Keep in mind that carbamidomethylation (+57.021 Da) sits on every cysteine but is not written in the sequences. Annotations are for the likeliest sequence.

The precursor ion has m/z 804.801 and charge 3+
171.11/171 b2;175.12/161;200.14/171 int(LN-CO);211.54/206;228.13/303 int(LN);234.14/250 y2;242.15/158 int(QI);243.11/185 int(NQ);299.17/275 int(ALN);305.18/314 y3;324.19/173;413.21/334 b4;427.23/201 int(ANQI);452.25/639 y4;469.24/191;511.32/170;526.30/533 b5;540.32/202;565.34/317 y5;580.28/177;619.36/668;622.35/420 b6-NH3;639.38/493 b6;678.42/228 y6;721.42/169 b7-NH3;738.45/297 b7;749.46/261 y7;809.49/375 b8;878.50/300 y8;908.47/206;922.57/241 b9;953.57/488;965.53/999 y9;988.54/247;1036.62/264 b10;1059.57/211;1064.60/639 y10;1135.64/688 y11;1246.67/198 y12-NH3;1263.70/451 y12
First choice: VANQIIVALNIQAVSEALLFASK
Certainty: high, 99%
Monoisotopic mass: 2411.3788 Da | Bonds covered: 19 of 22 | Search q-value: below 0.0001 | Protein's organism: Cupriavidus necator

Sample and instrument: Species: Cupriavidus necator H16. Sample conditions: strain: H16 (DSM 428); genome: GCA_000009285.2; material: whole cells; setting: chemostat steady state; medium: minimal medium, ammonium limitation (fructose carbon source); dilution rate: 0.25 per hour. The proteins underwent trypsin digestion. The mass spectrometer used was Q Exactive HF, with HCD as the fragmentation method.